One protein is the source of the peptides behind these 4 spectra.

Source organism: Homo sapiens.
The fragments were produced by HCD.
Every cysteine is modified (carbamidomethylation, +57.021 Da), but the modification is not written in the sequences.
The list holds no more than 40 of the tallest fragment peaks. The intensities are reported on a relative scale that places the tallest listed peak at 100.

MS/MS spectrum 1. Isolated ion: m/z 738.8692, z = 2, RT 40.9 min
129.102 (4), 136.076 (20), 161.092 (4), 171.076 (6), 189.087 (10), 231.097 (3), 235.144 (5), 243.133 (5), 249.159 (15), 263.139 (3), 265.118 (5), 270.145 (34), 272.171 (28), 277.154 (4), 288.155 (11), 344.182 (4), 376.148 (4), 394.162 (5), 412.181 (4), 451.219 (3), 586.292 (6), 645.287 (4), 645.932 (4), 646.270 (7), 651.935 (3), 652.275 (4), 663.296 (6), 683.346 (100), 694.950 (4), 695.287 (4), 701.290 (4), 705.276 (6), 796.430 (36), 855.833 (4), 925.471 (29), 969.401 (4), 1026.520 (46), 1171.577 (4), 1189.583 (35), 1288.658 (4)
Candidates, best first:
1) TSVYTELPNAEPR | 0.99
Fragment annotation: {"y2": 272.171, "y5": 586.292, "y6": 683.346, "y7": 796.430, "y8": 925.471, "y9": 1026.520, "y10": 1189.583, "y11": 1288.658, "b2": 189.087, "b3": 288.155, "b4": 451.219, "y10-18": 1171.577, "b2-18": 171.076, "b3-18": 270.145, "b6-18": 663.296, "a2": 161.092, "TE internal": 231.097, "VY-28 internal": 235.144, "EL internal": 243.133, "VY internal": 263.139, "YT internal": 265.118, "TEL internal": 344.182, "YTE-18 internal": 376.148, "YTE internal": 394.162, "PNAE internal": 412.181, "imm. Y": 136.076}

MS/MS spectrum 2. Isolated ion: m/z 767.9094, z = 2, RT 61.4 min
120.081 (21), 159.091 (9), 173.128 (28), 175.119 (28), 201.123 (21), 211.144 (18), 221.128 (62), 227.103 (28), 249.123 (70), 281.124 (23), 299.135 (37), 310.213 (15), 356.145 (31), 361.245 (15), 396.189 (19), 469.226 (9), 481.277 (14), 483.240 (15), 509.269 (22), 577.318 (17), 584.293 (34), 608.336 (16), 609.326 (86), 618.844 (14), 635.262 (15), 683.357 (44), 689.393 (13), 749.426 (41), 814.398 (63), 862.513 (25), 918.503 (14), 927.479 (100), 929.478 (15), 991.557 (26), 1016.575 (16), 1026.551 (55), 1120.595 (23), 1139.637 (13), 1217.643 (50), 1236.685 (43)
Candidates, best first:
1) PSNPLVIMVTGNHR | 0.99
Fragment annotation: {"y1": 175.119, "y4": 483.240, "y5": 584.293, "y6": 683.357, "y7": 814.398, "y8": 927.479, "y9": 1026.551, "y10": 1139.637, "y11": 1236.685, "y11^2+": 618.844, "b3": 299.135, "b4": 396.189, "b5": 509.269, "b6": 608.336, "b3-18": 281.124, "a5": 481.277, "VT-28 internal": 173.128, "VT internal": 201.123, "PL internal": 211.144, "PLV internal": 310.213}

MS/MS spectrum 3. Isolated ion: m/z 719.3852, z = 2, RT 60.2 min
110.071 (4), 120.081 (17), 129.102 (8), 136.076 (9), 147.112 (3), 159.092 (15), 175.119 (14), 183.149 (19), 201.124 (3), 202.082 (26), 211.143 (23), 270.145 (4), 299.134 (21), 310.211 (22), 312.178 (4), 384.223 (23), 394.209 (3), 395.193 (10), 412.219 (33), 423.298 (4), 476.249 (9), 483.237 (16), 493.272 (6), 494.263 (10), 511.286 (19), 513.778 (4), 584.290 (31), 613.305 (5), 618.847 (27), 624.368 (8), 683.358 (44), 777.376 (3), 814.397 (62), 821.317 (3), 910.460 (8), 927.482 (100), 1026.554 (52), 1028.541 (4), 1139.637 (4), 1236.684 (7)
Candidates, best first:
1) SNPLVIMVTGNHR | 0.99
Fragment annotation: {"y1": 175.119, "y2": 312.178, "y4": 483.237, "y5": 584.290, "y6": 683.358, "y7": 814.397, "y8": 927.482, "y9": 1026.554, "y9^2+": 513.778, "y10": 1139.637, "y11": 1236.684, "y11^2+": 618.847, "b2": 202.082, "b3": 299.134, "b4": 412.219, "b5": 511.286, "b6": 624.368, "y8-17": 910.460, "b4-18": 394.209, "b4-17": 395.193, "b5-18": 493.272, "b5-17": 494.263, "a4": 384.223, "PL-28 internal": 183.149, "VT internal": 201.124, "PL internal": 211.143, "PLV internal": 310.211, "PLVI internal": 423.298, "imm. H": 110.071}

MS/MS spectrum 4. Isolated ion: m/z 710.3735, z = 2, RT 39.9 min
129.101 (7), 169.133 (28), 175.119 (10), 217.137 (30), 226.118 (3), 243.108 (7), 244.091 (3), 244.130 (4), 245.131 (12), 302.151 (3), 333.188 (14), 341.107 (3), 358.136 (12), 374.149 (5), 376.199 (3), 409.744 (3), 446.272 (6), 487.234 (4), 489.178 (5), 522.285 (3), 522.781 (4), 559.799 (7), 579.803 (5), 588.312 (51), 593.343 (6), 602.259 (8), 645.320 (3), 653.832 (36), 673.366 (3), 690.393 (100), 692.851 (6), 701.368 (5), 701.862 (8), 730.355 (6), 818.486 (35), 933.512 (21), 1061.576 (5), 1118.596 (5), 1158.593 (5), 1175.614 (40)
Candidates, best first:
1) LMGGQDKPFLSAR | 0.99
Fragment annotation: {"y1": 175.119, "y3": 333.188, "y4": 446.272, "y5": 593.343, "y6": 690.393, "y7": 818.486, "y7^2+": 409.744, "y8": 933.512, "y9": 1061.576, "y10": 1118.596, "y10^2+": 559.799, "y11": 1175.614, "y11^2+": 588.312, "y12^2+": 653.832, "b2": 245.131, "b3": 302.151, "b5": 487.234, "b6": 602.259, "b7": 730.355, "y6-17": 673.366, "y9-18^2+": 522.285, "y9-17^2+": 522.781, "y11-17": 1158.593, "y11-17^2+": 579.803, "y12-17^2+": 645.320, "a2": 217.137, "p-18^2+": 701.368, "p-17^2+": 701.862, "GGQ internal": 243.108, "QD internal": 244.091, "DK internal": 244.130, "GGQD internal": 358.136, "MGGQ internal": 374.149}

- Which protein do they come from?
  Killer cell immunoglobulin-like receptor 3DL2 (KIR3DL2, P43630).

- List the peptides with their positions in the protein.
  LMGGQDKPFLSAR (22-34), PSNPLVIMVTGNHR (109-122), SNPLVIMVTGNHR (110-122), TSVYTELPNAEPR (425-437).

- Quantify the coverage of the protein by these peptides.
  covered=40; length=455 residues; coverage=9%